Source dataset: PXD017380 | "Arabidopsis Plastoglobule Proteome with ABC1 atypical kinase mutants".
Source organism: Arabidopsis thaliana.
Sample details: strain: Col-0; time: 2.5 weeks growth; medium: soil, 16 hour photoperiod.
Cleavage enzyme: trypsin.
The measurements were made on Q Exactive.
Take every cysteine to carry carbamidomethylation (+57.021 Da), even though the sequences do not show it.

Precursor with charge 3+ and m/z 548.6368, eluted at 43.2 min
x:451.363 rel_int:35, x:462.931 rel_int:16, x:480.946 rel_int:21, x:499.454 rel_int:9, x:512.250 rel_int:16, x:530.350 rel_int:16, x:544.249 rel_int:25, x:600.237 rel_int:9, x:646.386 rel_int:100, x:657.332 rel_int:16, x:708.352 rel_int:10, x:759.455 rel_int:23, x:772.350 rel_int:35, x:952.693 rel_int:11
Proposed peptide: M(+15.99)LGPEIDLIVADITK [90%]
Chemical formula: C73H126N16O24S | Mass error: +2.1 ppm | Bond coverage: 5 of 14 | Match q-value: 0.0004 | Precursor neutral mass: 1642.889 Da | Stretches of unproven order: M1-E5, V10-K15
Labelled peaks: b_5 at 544.25 | y_6 at 646.39 | b_6 at 657.33 | y_7 at 759.46 | b_7 at 772.35